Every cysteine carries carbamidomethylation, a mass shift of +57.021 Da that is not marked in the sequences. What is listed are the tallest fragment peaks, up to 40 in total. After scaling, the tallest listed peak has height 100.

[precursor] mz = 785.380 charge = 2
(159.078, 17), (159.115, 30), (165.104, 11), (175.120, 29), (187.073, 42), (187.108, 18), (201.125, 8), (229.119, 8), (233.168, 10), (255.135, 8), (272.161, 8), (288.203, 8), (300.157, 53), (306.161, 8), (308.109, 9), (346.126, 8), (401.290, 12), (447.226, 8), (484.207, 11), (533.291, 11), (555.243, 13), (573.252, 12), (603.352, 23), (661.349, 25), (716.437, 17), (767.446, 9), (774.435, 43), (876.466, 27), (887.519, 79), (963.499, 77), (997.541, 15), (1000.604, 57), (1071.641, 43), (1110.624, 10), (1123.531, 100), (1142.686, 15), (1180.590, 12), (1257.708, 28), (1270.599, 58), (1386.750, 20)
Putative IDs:
1) DALFCSCLSDILR (99%)
Modifications: only the fixed ones; Elemental formula: C66H108N18O22S2; Cleavages seen: 10 of 12; Source protein: Rho-related BTB domain-containing protein 3 (RHOBTB3, O94955); Position in protein: 333-345; Residues the ladder does not order: D1-A2, S9-D10
Ions assigned: 1123.531 = y9, 963.499 = y8, 1270.599 = y10, 300.157 = b3, 187.073 = b2, 175.120 = y1, 876.466 = y7, 603.352 = y5, 159.078 = a2, 716.437 = y6, 401.290 = y3, 308.109 = int. FC, 201.125 = int. LS, 288.203 = y2, 447.226 = b4, 272.161 = a3, 229.119 = int. DI

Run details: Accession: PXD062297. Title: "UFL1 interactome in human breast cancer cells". Sample source (organism): Homo sapiens. Sample conditions: strain: MDA-MB-231; material: cells; genotype: stable expression of Flag-UFL1; treatment: MG132; anti-Flag pull-down of Flag-UFL1; time: 6 h MG132; extract: anti-Flag immunoprecipitate, in-gel tryptic digest. Proteolysis was carried out with trypsin. These are HCD spectra acquired on Q Exactive.